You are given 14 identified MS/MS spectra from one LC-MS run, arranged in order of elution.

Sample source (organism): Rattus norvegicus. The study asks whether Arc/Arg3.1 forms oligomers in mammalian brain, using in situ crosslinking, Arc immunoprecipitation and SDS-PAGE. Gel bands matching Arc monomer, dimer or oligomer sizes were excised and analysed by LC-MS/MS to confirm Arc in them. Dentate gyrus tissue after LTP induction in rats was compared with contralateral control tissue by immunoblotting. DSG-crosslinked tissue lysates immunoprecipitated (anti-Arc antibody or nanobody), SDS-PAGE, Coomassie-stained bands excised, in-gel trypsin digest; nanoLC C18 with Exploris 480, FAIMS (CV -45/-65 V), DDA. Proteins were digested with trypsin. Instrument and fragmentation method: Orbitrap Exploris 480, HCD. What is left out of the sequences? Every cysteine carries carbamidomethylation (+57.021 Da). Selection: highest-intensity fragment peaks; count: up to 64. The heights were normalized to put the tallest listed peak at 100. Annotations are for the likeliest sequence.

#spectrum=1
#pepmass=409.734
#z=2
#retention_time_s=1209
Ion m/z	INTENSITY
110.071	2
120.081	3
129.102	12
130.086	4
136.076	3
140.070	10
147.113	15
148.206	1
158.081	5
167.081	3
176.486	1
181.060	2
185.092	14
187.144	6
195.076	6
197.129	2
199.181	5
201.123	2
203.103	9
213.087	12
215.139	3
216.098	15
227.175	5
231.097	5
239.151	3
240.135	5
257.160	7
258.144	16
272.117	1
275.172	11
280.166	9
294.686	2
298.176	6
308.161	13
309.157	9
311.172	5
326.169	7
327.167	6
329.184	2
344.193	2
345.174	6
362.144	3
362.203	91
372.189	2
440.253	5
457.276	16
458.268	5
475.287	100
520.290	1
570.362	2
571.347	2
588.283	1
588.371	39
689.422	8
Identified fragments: 147.113 = y1 | 275.172 = y2 | 362.203 = y3 | 475.287 = y4 | 588.371 = y5 | 294.686 = y5^2+ | 689.422 = y6 | 231.097 = b2 | 129.102 = y1-H2O | 130.086 = y1-NH3 | 257.160 = y2-H2O | 258.144 = y2-NH3 | 344.193 = y3-H2O | 345.174 = y3-NH3 | 457.276 = y4-H2O | 570.362 = y5-H2O | 571.347 = y5-NH3 | 213.087 = b2-H2O | 326.169 = b3-H2O | 203.103 = a2 | 187.144 = internal TI-CO | 197.129 = internal TI-H2O | 199.181 = internal IL-CO | 201.123 = internal LS | 215.139 = internal TI | 216.098 = internal SQ | 227.175 = internal IL | 311.172 = internal LSQ-H2O | 329.184 = internal LSQ
Putative peptide: ETILSQK, 0.99
Cleavages seen: 6 of 6

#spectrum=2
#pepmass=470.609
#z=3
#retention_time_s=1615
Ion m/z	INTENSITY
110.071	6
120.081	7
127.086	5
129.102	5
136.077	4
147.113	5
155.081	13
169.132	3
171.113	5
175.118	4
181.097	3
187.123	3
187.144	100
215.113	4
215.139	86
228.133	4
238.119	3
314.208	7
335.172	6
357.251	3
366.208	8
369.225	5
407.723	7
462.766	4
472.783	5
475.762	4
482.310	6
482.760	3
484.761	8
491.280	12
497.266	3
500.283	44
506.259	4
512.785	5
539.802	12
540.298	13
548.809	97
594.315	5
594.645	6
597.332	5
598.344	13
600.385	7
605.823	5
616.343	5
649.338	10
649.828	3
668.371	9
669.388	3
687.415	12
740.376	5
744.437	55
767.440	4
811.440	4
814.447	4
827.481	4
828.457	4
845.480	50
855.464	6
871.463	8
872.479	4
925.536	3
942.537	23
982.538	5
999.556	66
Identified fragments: 147.113 = y1 | 357.251 = y3 | 600.385 = y5 | 687.415 = y6 | 744.437 = y7 | 845.480 = y8 | 942.537 = y9 | 999.556 = y10 | 500.283 = y10^2+ | 548.809 = y11^2+ | 366.208 = y11^3+ | 598.344 = y12^2+ | 215.139 = b2 | 314.208 = b3 | 129.102 = y1-H2O | 827.481 = y8-H2O | 828.457 = y8-NH3 | 462.766 = y9-H2O^2+ | 982.538 = y10-NH3 | 491.280 = y10-H2O^2+ | 539.802 = y11-H2O^2+ | 540.298 = y11-NH3^2+ | 187.144 = a2 | 127.086 = internal PG-CO | 155.081 = internal PG
Putative peptide: TLVPGPTGSSRPLK, 0.99
Cleavages seen: 10 of 13

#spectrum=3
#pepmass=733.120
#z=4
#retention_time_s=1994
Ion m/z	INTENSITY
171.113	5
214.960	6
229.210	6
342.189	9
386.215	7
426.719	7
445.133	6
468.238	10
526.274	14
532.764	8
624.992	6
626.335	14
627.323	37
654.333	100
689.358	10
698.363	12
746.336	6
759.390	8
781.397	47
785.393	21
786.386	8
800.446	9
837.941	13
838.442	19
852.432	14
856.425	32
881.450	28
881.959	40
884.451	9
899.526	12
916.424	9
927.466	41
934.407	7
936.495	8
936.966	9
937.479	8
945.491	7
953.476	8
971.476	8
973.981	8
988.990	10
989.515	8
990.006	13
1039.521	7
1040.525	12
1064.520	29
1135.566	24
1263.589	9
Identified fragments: 386.215 = y3 | 627.323 = y6 | 698.363 = y7 | 785.393 = y8 | 856.425 = y9 | 927.466 = y10 | 1064.520 = y11 | 532.764 = y11^2+ | 1135.566 = y12 | 781.397 = y16^2+ | 837.941 = y17^2+ | 881.450 = y18^2+ | 945.491 = y19^2+ | 988.990 = y20^2+ | 1039.521 = y21^2+ | 759.390 = y23^3+ | 342.189 = b3 | 526.274 = b5 | 654.333 = b6 | 852.432 = b8 | 426.719 = b8^2+ | 953.476 = b9 | 1040.525 = b10 | 936.495 = y19-H2O^2+ | 936.966 = y19-NH3^2+ | 468.238 = b9-H2O^2+ | 626.335 = a6 | 171.113 = internal LG | 838.442 = y17^2+ M+1 | 881.959 = y18^2+ M+1
Putative peptide: GRQPSQPTTSQSLGQLQAHAASAPGSNPR, 0.99
Cleavages seen: 17 of 28

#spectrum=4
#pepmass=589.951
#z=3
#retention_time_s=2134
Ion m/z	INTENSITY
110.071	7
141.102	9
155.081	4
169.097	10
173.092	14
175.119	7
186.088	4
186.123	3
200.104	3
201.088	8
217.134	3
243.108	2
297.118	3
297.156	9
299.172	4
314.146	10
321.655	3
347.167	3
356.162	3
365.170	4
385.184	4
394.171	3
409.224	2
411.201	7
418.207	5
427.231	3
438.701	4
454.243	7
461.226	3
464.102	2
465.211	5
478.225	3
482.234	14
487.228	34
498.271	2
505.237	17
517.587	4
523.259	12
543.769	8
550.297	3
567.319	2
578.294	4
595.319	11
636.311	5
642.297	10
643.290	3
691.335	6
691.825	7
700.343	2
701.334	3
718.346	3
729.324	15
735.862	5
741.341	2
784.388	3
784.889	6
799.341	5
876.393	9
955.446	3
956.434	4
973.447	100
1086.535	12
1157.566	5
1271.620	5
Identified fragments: 175.119 = y1 | 347.167 = y3 | 418.207 = y4 | 505.237 = y5 | 642.297 = y6 | 321.655 = y6^2+ | 729.324 = y7 | 365.170 = y7^2+ | 876.393 = y8 | 438.701 = y8^2+ | 973.447 = y9 | 487.228 = y9^2+ | 1086.535 = y10 | 543.769 = y10^2+ | 1157.566 = y11 | 1271.620 = y12 | 636.311 = y12^2+ | 700.343 = y13^2+ | 735.862 = y14^2+ | 784.388 = y15^2+ | 523.259 = y15^3+ | 201.088 = b2 | 356.162 = y7-H2O^2+ | 955.446 = y9-H2O | 956.434 = y9-NH3 | 478.225 = y9-H2O^2+ | 691.335 = y13-H2O^2+ | 691.825 = y13-NH3^2+ | 173.092 = a2 | 141.102 = internal PA-CO | 169.097 = internal PA | 186.088 = internal NA | 200.104 = internal AQ | 243.108 = internal QN | 297.156 = internal PAQ | 299.172 = internal NAL | 314.146 = internal AQN | 385.184 = internal AQNA | 411.201 = internal PAQN | 427.231 = internal QNAL | 482.234 = internal PAQNA | 595.319 = internal PAQNAL | 110.071 = imm(H) | 784.889 = y15^2+ M+1
Putative peptide: AEPAQNALPFSHSAGDR, 0.99
Cleavages seen: 14 of 16

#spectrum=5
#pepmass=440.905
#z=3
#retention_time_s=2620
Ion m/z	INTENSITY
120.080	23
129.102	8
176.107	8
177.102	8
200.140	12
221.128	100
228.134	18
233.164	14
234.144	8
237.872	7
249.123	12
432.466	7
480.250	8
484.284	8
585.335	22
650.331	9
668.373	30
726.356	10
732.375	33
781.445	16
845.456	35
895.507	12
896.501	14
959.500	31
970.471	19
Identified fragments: 234.144 = y2 | 484.284 = y4 | 585.335 = y5 | 732.375 = y6 | 845.456 = y7 | 959.500 = y8 | 480.250 = y8^2+ | 249.123 = b2 | 129.102 = y1-H2O | 668.373 = y6-CH4SO | 221.128 = a2 | 200.140 = internal IN-CO | 228.134 = internal IN | 120.080 = imm(F)
Putative peptide: TFINLM(+15.99)THISK, 0.99
Cleavages seen: 7 of 10

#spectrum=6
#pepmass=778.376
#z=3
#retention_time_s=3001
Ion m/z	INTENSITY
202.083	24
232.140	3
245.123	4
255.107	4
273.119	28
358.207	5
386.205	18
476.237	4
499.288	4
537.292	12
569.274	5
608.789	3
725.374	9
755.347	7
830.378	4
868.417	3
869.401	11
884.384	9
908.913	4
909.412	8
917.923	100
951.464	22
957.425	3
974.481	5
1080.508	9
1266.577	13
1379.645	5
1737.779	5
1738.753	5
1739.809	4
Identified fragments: 232.140 = y2 | 537.292 = y5 | 725.374 = y7 | 951.464 = y9 | 476.237 = y9^2+ | 1080.508 = y10 | 1266.577 = y12 | 1379.645 = y13 | 1737.779 = y16 | 869.401 = y16^2+ | 917.923 = y17^2+ | 974.481 = y18^2+ | 202.083 = b2 | 273.119 = b3 | 386.205 = b4 | 499.288 = b5 | 908.913 = y17-H2O^2+ | 909.412 = y17-NH3^2+ | 255.107 = b3-H2O | 245.123 = a3 | 358.207 = a4 | 569.274 = internal PPTCL
Putative peptide: NSAILPPTCLGEEPESTPAHGR, 0.99
Cleavages seen: 12 of 21

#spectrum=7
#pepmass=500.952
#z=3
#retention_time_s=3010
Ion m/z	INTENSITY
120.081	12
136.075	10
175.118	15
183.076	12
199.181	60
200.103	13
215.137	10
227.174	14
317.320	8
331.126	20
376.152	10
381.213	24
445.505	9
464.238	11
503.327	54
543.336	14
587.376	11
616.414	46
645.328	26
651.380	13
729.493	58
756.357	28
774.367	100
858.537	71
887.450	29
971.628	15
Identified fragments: 175.118 = y1 | 503.327 = y4 | 616.414 = y5 | 729.493 = y6 | 858.537 = y7 | 971.628 = y8 | 543.336 = y9^2+ | 651.380 = y11^2+ | 200.103 = b2 | 183.076 = b2-NH3 | 199.181 = internal LL-CO | 227.174 = internal LL | 331.126 = internal SEN
Putative peptide: AQSENLELLSLKR, 0.99
Cleavages seen: 8 of 12

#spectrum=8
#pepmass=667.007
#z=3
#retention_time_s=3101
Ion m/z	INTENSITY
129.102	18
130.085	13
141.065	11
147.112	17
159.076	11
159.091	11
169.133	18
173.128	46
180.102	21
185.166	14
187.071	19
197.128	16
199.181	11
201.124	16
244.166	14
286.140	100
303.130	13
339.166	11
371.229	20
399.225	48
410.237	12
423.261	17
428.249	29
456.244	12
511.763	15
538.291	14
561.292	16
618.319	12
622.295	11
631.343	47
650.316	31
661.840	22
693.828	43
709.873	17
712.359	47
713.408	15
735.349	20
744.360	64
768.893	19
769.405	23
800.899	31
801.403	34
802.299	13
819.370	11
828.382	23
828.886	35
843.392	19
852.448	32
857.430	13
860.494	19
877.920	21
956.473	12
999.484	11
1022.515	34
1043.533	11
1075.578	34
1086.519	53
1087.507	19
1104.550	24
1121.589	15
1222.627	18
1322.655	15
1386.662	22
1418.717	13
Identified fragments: 147.112 = y1 | 423.261 = y3 | 538.291 = y4 | 852.448 = y7 | 999.484 = y8 | 1086.519 = y9 | 650.316 = y12^2+ | 1386.662 = y13 | 693.828 = y13^2+ | 744.360 = y14^2+ | 800.899 = y15^2+ | 857.430 = y16^2+ | 187.071 = b2 | 286.140 = b3 | 399.225 = b4 | 129.102 = y1-H2O | 130.085 = y1-NH3 | 1022.515 = y9-CH4SO | 1121.589 = y10-CH4SO | 618.319 = y12-CH4SO^2+ | 1322.655 = y13-CH4SO | 712.359 = y14-CH4SO^2+ | 735.349 = y14-H2O^2+ | 159.076 = a2 | 371.229 = a4 | 303.130 = internal TSGG | 801.403 = y15^2+ M+1
Putative peptide: ADVIITSGGVSM(+15.99)GEKDYLK, 0.99
Cleavages seen: 12 of 18

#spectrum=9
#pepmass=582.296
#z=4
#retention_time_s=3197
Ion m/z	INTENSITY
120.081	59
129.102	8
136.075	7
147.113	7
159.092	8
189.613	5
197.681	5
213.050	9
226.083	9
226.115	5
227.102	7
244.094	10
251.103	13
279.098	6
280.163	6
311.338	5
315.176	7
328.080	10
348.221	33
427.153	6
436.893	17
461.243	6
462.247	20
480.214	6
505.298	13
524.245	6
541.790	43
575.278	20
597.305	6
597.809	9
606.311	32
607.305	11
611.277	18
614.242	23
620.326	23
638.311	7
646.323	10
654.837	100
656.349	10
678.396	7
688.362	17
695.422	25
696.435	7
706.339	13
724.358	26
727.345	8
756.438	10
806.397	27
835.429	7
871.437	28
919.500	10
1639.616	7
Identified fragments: 695.422 = y6 | 348.221 = y6^2+ | 541.790 = y10^2+ | 606.311 = y11^2+ | 654.837 = y12^2+ | 436.893 = y12^3+ | 524.245 = b5 | 611.277 = b6 | 724.358 = b7 | 871.437 = b8 | 678.396 = y6-NH3 | 461.243 = y8-NH3^2+ | 597.305 = y11-H2O^2+ | 646.323 = y12-NH3^2+ | 227.102 = internal PE | 244.094 = internal QD | 614.242 = internal PESGQD | 120.081 = imm(F)
Putative peptide: ALSHDSIFFPESGQDPARPVR, 0.90
Cleavages seen: 8 of 20

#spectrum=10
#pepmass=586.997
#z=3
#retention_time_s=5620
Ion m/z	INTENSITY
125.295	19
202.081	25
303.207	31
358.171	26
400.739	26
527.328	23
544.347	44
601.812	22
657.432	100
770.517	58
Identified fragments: 303.207 = y3 | 544.347 = y5 | 657.432 = y6 | 770.517 = y7 | 202.081 = b2 | 358.171 = b4 | 527.328 = y5-NH3
Putative peptide: NSGVLFENQLLQIGVK, 0.90
Cleavages seen: 6 of 15

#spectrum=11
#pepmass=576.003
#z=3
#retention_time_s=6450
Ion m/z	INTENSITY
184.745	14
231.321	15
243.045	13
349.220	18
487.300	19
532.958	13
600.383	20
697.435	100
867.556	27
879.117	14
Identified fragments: 487.300 = y4 | 600.383 = y5 | 697.435 = y6 | 349.220 = y6^2+ | 867.556 = y8
Putative peptide: VLFADEALGLPLAQLR, 0.90
Cleavages seen: 4 of 15

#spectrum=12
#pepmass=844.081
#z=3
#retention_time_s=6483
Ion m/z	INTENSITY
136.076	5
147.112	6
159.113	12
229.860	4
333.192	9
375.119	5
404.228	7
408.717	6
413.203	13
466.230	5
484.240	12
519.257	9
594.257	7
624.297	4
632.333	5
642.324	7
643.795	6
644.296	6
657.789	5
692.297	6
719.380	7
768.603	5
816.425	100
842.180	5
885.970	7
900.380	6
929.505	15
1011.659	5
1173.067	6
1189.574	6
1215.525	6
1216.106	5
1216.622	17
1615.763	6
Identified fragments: 147.112 = y1 | 333.192 = y2 | 404.228 = y3 | 519.257 = y4 | 632.333 = y5 | 719.380 = y6 | 816.425 = y7 | 408.717 = y7^2+ | 929.505 = y8 | 1216.106 = y22^2+ | 657.789 = b12^2+ | 692.297 = b13-H2O^2+ | 159.113 = a2 | 413.203 = internal PSLD | 484.240 = internal PSLDA
Putative peptide: VSDGDTWHVM(+15.99)GLSSLLPSLDAWK, 0.90
Cleavages seen: 10 of 22

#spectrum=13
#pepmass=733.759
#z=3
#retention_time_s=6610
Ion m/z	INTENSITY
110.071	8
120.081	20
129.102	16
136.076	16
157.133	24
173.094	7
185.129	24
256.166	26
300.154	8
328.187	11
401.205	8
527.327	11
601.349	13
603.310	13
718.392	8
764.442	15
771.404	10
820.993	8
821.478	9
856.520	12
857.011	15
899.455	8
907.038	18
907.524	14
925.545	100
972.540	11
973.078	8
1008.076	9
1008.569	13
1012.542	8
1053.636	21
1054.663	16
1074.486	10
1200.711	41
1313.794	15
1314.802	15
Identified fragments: 925.545 = y8 | 1053.636 = y9 | 527.327 = y9^2+ | 1200.711 = y10 | 1313.794 = y11 | 764.442 = y13^2+ | 820.993 = y14^2+ | 856.520 = y15^2+ | 907.038 = y16^2+ | 972.540 = y17^2+ | 1008.076 = y18^2+ | 185.129 = b2 | 256.166 = b3 | 907.524 = y8-H2O | 157.133 = a2 | 173.094 = internal TA | 300.154 = internal ALD | 328.187 = internal LDV | 401.205 = internal TALD | 120.081 = imm(F) | 1314.802 = y11 M+1
Putative peptide: ALAMTALDVIFKPQLLEGIR, 0.99
Cleavages seen: 10 of 19

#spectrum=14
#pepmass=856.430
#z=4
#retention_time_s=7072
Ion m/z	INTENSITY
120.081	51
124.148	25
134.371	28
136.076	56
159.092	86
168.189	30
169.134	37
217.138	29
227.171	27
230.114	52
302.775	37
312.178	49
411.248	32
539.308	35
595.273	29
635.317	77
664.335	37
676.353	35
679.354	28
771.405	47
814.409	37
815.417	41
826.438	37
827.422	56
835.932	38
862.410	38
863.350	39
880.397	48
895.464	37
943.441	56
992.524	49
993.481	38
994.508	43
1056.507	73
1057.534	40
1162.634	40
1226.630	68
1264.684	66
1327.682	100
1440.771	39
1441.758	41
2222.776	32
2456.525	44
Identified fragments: 312.178 = y2 | 411.248 = y3 | 539.308 = y4 | 814.409 = y6 | 943.441 = y7 | 1056.507 = y8 | 1226.630 = y10 | 1327.682 = y11 | 664.335 = y11^2+ | 1440.771 = y12 | 771.405 = y13^2+ | 880.397 = b7 | 993.481 = b8 | 992.524 = y8-CH4SO | 1162.634 = y10-CH4SO | 826.438 = y14-H2O^2+ | 863.350 = b7-NH3 | 217.138 = a2 | 230.114 = internal QT | 136.076 = imm(Y) | 159.092 = imm(W)
Putative peptide: IMNTEQYIQTMTWLQTLTGLLEQM(+15.99)QVHR, 0.90
Cleavages seen: 12 of 27